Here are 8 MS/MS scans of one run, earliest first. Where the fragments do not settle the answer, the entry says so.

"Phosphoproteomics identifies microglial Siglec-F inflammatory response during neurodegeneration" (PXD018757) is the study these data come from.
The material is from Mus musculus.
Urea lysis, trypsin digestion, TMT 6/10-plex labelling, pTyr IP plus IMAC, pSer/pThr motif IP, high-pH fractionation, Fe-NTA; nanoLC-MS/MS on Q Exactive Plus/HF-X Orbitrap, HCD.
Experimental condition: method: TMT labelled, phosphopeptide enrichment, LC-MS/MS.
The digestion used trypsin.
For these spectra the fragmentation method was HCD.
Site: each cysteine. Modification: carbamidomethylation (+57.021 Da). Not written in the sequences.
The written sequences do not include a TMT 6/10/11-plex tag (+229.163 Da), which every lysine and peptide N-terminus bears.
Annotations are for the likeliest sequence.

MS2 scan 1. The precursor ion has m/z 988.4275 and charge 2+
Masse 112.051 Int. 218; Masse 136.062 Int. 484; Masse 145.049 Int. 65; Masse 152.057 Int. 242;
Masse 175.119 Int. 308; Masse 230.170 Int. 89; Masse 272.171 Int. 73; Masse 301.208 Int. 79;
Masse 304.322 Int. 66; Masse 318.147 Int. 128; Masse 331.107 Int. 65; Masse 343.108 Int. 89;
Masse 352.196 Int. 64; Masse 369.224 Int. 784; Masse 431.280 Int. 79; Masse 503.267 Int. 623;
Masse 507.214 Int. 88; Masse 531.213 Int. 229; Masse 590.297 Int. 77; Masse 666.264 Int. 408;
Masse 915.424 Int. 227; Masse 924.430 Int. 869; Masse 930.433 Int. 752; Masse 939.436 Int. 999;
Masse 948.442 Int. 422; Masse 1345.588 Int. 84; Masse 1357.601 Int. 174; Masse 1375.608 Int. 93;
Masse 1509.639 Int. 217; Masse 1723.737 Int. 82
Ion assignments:
175.119,y1
230.170,intact tag
272.171,y2
301.208,b1
352.196,y3-NH3
369.224,y3
503.267,b3
590.297,b4
939.436,p-H3PO4++
1375.608,y15-H3PO4
1509.639,b15-H3PO4
Proposed sequence: ASDSGPSSSSSSSSS[Phospho]PPR - toss-up; else ASDSGPSS[Phospho]SSSSSSSPPR - long shot; else ASDSGPSSSSSS[Phospho]SSSPPR - long shot; else ASDSGPSSS[Phospho]SSSSSSPPR - long shot
The peaks do not settle the modification site.
Measured neutral mass: 1974.840 Da

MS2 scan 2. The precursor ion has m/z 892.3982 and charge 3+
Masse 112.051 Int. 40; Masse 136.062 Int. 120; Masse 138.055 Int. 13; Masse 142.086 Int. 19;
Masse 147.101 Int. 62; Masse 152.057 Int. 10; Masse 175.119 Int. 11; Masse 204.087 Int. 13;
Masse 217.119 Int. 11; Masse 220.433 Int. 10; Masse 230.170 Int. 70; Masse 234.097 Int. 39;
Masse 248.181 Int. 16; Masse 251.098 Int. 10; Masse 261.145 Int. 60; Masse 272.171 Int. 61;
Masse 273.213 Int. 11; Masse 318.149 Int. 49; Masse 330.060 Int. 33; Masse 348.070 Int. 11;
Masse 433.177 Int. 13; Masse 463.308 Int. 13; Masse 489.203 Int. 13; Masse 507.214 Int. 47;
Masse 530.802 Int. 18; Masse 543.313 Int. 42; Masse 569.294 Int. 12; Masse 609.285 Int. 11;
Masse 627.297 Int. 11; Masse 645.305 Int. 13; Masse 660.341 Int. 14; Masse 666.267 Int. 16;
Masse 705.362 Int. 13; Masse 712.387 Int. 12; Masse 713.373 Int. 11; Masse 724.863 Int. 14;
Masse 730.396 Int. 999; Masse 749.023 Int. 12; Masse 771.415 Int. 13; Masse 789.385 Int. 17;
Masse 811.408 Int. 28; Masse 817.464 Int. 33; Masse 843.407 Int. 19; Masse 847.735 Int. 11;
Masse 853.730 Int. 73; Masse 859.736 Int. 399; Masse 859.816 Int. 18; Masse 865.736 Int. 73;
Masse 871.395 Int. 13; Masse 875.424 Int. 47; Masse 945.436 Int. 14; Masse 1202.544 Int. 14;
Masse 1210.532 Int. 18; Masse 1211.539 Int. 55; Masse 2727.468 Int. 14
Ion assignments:
230.170,intact tag
273.213,a1
463.308,y2
530.802,y7++
660.341,y10++
724.863,y11++
789.385,y12++
817.464,y5
859.736,p-H3PO4+++
871.395,b7-H3PO4
945.436,y16-H3PO4++
Proposed sequence: AEEEGGS[Phospho]EEEGSDRSPQESK - very likely
Modifications: phosphorylation on S7; Error: +2.9 ppm; Bond coverage: 6 of 19; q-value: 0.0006; Source protein: Neurofilament medium polypeptide (Nefm, P08553); Measured neutral mass: 2674.173 Da

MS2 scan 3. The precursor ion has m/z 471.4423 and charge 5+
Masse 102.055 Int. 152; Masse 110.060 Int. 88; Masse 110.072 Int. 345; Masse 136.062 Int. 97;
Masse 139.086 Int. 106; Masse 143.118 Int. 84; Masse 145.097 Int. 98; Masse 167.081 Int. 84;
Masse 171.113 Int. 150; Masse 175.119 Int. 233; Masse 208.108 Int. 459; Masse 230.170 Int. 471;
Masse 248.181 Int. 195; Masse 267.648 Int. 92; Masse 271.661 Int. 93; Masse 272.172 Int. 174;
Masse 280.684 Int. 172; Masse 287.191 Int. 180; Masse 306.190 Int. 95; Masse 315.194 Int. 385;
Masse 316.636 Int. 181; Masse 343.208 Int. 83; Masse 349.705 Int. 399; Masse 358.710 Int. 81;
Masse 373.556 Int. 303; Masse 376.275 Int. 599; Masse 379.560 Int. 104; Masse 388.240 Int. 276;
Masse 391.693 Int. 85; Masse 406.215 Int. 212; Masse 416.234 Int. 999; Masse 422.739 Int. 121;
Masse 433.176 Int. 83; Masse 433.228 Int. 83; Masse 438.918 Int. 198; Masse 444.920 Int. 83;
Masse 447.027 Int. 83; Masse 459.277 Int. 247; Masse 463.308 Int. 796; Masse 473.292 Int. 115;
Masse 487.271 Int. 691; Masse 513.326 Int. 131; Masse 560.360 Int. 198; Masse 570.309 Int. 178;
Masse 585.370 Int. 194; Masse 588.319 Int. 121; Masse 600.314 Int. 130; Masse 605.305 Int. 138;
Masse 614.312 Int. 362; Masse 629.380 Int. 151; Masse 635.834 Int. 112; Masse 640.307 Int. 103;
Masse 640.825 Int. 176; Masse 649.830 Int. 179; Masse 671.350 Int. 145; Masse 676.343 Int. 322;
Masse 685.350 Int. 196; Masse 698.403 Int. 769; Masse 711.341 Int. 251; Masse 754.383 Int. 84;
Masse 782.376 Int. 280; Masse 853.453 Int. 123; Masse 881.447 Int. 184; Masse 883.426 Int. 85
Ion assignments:
102.055,immonium E
143.118,AV-CO internal
171.113,AV internal
230.170,intact tag
272.172,y3-NH3++
280.684,y3++
287.191,b1
315.194,y4-H3PO4++
358.710,y5-H3PO4++
376.275,y1
388.240,a2
416.234,b2
459.277,a3
463.308,y2
487.271,b3
560.360,y3
570.309,b4-H2O
588.319,b4
605.305,b10-H2O++
614.312,b10++
629.380,y4-H3PO4
640.825,b11-H2O++
649.830,b11++
676.343,b12-H2O++
685.350,b12++
Proposed sequence: GEATAERPGEAAVASS[Phospho]PSK - very likely
Modifications: phosphorylation on S16; Error: +1.0 ppm; Bond coverage: 10 of 18; Source protein: Myristoylated alanine-rich C-kinase substrate (Marcks, P26645); Measured neutral mass: 2352.175 Da

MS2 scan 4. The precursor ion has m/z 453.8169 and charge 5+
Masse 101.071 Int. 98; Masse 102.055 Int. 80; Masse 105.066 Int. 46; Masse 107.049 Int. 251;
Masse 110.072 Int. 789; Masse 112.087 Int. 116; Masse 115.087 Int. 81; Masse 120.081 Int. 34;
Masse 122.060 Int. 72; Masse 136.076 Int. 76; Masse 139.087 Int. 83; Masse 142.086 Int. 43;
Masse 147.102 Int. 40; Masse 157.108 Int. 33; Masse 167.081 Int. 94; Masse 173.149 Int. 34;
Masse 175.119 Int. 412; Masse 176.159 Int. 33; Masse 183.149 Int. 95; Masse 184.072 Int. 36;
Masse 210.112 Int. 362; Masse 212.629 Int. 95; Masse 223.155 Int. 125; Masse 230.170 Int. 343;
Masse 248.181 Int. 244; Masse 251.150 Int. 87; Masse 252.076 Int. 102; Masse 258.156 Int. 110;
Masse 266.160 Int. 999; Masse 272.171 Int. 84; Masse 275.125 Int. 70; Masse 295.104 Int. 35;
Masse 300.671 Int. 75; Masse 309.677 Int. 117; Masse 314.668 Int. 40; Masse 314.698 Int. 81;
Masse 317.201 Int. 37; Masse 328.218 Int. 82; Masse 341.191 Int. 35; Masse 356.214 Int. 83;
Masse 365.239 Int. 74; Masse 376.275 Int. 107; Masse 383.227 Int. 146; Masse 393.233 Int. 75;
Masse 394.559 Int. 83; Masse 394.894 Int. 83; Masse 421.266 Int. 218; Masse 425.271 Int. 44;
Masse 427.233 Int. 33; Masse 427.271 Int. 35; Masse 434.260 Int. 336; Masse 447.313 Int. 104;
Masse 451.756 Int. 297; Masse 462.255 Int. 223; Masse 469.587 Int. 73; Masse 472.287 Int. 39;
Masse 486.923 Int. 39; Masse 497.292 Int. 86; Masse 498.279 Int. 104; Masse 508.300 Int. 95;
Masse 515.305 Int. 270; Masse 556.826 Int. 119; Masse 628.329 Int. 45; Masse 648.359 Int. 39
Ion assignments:
101.071,immonium Q
110.072,immonium H
112.087,immonium R-NH3
136.076,immonium Y
157.108,y1-H2O
175.119,y1
230.170,intact tag
258.156,y4++
314.698,y5++
341.191,PSR internal
365.239,a1
383.227,y6++
393.233,b1
451.756,y7++
462.255,b2-H3PO4
497.292,y4-H2O
498.279,y4-NH3
508.300,y8++
515.305,y4
556.826,y9++
648.359,y11-H3PO4++
Proposed sequence: YS[Phospho]PSQNS[Phospho]PIHHIPSRR - very likely; else YS[Phospho]PS[Phospho]QNSPIHHIPSRR - long shot
The peaks do not settle the modification site.
Modifications: phosphorylation on S2 and phosphorylation on S7; Error: +1.1 ppm; Bond coverage: 8 of 15; Source protein: Bcl-2-associated transcription factor 1 (Bclaf1, Q8K019); Measured neutral mass: 2264.048 Da

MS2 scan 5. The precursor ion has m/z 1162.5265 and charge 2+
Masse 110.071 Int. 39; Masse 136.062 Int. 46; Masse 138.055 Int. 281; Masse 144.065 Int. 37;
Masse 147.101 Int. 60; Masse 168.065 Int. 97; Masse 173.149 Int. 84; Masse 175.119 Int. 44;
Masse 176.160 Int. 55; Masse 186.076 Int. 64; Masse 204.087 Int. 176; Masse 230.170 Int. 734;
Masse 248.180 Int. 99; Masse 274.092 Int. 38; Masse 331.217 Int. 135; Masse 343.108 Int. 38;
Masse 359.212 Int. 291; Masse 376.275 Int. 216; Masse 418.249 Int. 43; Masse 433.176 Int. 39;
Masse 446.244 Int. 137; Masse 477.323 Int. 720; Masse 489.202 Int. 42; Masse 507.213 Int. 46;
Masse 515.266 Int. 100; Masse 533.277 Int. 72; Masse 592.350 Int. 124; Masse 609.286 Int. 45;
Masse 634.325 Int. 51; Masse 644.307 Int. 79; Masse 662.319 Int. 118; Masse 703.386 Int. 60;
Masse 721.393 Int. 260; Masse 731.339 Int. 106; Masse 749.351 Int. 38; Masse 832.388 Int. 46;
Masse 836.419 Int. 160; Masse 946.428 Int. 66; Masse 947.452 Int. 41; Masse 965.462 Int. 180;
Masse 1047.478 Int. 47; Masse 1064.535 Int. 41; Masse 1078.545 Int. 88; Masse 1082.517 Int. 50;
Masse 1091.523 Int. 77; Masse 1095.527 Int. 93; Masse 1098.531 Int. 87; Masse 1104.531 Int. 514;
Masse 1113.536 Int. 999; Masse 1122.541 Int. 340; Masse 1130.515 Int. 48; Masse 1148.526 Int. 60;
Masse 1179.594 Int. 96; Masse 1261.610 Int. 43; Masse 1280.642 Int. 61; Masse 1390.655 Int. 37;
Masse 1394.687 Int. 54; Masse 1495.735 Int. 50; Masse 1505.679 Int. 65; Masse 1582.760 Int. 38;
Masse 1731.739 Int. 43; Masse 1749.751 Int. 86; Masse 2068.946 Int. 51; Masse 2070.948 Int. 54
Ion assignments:
230.170,intact tag
331.217,a1
359.212,b1
376.275,y1
418.249,a2
446.244,b2
477.323,y2
515.266,b3-H2O
533.277,b3
592.350,y3
634.325,a4
644.307,b4-H2O
662.319,b4
703.386,y4-H2O
721.393,y4
731.339,b5-H3PO4
832.388,b6-H3PO4
836.419,y5
946.428,b7-H3PO4
947.452,y6-H2O
965.462,y6
1047.478,b8-H3PO4
1078.545,y7
1113.536,p-H3PO4++
1148.526,b9-H3PO4
1179.594,y8
1261.610,b10-H3PO4
1280.642,y9
1390.655,b11-H3PO4
1394.687,y10
1495.735,y11
1505.679,b12-H3PO4
1749.751,b14-H3PO4
Proposed sequence: ESSES[Phospho]TNTTIEDEDTK - toss-up; else ESSEST[Phospho]NTTIEDEDTK - toss-up
The peaks do not settle the modification site.
Source protein: Calcium/calmodulin-dependent protein kinase type II subunit alpha (Camk2a, P11798); Measured neutral mass: 2323.038 Da

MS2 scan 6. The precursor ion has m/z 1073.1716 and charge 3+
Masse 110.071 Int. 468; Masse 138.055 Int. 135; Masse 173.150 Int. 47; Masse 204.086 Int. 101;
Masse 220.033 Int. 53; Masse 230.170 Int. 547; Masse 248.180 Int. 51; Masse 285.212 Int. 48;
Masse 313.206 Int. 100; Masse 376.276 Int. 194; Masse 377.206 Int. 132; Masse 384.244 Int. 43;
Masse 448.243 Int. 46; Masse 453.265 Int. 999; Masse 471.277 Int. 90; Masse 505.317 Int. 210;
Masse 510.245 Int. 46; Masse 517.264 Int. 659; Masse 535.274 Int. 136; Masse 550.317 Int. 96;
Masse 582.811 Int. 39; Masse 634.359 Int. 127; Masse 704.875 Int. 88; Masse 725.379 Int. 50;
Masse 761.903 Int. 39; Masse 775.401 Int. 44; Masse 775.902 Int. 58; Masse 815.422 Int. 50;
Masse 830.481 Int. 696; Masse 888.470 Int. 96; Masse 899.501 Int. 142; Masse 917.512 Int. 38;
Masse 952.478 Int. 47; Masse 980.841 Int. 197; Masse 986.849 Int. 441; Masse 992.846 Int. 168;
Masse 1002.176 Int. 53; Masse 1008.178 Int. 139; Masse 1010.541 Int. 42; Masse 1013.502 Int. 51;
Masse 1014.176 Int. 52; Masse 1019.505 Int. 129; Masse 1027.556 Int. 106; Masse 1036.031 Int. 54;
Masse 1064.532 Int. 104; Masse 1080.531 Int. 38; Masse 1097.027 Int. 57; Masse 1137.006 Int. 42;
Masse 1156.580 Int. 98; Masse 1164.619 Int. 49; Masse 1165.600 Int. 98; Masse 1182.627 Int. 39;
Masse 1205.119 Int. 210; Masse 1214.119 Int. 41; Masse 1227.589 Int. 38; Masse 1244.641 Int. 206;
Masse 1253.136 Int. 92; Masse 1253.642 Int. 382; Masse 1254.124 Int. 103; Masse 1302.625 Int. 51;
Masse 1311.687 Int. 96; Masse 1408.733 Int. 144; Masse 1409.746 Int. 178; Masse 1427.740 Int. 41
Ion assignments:
110.071,immonium H
230.170,intact tag
376.276,y1
377.206,b1
384.244,b2-CH4SO
448.243,b2
505.317,y2
510.245,PFHQ internal
517.264,b3-H3PO4
582.811,y8-H3PO4++
634.359,y3
704.875,y10-H3PO4++
830.481,y5
899.501,y6-H3PO4
952.478,b8-H3PO4
1027.556,y7-H3PO4
1164.619,y8-H3PO4
1253.136,y22-H3PO4++
1311.687,y9-H3PO4
1408.733,y10-H3PO4
1409.746,y10-H3PO4 isotope
Proposed sequence: M[Oxidation]AS[Phospho]PPPSGPPSAAHTPFHQS[Phospho]PVEEK - likely; else M[Oxidation]ASPPPS[Phospho]GPPSAAHTPFHQS[Phospho]PVEEK - long shot
The peaks do not settle the modification site.
Source protein: Microtubule-associated protein 1A (Map1a, Q9QYR6); Measured neutral mass: 3216.493 Da

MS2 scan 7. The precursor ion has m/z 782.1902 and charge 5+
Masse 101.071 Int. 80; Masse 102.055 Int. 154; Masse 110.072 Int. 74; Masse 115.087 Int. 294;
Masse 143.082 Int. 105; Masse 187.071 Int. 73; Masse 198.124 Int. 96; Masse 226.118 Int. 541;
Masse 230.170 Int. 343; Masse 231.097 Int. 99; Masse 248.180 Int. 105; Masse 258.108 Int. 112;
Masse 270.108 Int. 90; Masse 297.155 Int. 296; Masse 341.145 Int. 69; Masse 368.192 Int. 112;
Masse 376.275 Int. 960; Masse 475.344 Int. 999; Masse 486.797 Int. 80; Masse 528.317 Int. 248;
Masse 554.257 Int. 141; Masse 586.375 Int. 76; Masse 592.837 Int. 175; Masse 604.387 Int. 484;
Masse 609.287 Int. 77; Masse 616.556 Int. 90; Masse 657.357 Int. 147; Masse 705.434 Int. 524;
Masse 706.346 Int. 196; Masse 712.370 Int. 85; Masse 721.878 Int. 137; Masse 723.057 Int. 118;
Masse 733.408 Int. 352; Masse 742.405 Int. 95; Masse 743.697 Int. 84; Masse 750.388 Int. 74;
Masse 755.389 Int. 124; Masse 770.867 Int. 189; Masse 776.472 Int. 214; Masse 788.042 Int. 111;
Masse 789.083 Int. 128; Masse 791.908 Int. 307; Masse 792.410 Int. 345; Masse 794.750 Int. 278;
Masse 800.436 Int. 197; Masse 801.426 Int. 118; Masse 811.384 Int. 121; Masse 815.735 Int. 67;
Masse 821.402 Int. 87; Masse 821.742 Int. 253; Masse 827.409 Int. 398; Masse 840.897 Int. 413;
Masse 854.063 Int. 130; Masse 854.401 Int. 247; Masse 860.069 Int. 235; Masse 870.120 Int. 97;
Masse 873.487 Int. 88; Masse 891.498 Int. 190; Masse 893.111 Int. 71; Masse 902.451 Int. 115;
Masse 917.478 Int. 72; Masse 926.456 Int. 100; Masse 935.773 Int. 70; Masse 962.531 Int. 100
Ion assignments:
101.071,immonium Q
102.055,immonium E
115.087,AA-CO internal
143.082,AA internal
187.071,EG internal
198.124,PQ-CO internal
226.118,PQ internal
230.170,intact tag
231.097,TE internal
258.108,AEG internal
297.155,PQA internal
368.192,PQAA internal
376.275,y1
475.344,y2
486.797,b6++
528.317,b7-H3PO4++
554.257,PQAAAD internal
586.375,y3-H2O
592.837,b8-H3PO4++
604.387,y3
657.357,b9-H3PO4++
705.434,y4
706.346,b9++
721.878,b10-H3PO4++
750.388,b11-H3PO4++
770.867,b10++
776.472,y5
788.042,b15+++
800.436,PKESE internal
840.897,b12-H3PO4++
860.069,b17+++
873.487,y6-H2O
891.498,y6
962.531,y7
Proposed sequence: KAEGAGT[Phospho]EEEGT[Phospho]PKESEPQAAADATEVK - likely; else KAEGAGT[Phospho]EEEGTPKES[Phospho]EPQAAADATEVK - long shot
The peaks do not settle the modification site.
Source protein: Brain acid soluble protein 1 (Basp1, Q91XV3); Measured neutral mass: 3905.915 Da

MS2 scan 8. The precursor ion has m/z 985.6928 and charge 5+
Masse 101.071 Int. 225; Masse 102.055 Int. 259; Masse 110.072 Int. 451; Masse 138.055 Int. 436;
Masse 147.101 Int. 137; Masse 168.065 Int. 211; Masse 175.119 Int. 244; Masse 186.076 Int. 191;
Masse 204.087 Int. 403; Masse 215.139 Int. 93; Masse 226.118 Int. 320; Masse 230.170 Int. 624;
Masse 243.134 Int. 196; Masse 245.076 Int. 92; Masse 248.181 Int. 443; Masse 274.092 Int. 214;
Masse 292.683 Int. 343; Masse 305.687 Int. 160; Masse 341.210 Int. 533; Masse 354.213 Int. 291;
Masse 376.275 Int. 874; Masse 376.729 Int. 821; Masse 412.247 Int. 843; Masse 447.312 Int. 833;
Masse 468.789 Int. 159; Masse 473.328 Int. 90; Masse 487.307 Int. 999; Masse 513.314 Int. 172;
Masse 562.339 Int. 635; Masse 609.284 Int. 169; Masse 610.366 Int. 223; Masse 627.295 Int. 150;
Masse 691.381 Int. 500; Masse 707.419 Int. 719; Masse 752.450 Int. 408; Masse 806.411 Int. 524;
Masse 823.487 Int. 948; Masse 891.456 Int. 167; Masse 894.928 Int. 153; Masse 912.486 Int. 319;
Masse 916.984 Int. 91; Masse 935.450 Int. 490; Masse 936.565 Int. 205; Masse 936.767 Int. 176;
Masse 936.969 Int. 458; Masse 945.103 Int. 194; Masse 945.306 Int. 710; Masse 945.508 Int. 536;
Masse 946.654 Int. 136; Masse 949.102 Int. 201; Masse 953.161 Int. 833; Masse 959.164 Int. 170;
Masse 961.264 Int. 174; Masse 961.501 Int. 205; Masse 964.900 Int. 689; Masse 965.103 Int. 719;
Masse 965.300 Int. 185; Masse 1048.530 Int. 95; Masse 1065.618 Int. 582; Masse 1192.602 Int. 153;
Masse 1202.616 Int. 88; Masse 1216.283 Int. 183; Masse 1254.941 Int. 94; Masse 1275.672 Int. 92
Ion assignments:
101.071,immonium Q
102.055,immonium E
110.072,immonium H
230.170,intact tag
376.275,y1
447.312,y2
487.307,b3
562.339,y3
691.381,y4
752.450,b6
806.411,y5
823.487,b7
935.450,y6
936.565,b8
961.501,b16++
1048.530,y7
1065.618,b9
1202.616,b21++
Proposed sequence: GSLPPAALEPQTT[Phospho]VIHNPVDGIKESS[Phospho]DSTNTTIEDEDAK - long shot; else GSLPPAALEPQTT[Phospho]VIHNPVDGIKES[Phospho]SDSTNTTIEDEDAK - long shot; else GSLPPAALEPQTT[Phospho]VIHNPVDGIKESSDS[Phospho]TNTTIEDEDAK - long shot; else GSLPPAALEPQT[Phospho]TVIHNPVDGIKESS[Phospho]DSTNTTIEDEDAK - long shot
The peaks do not settle the modification site.
Measured neutral mass: 4923.428 Da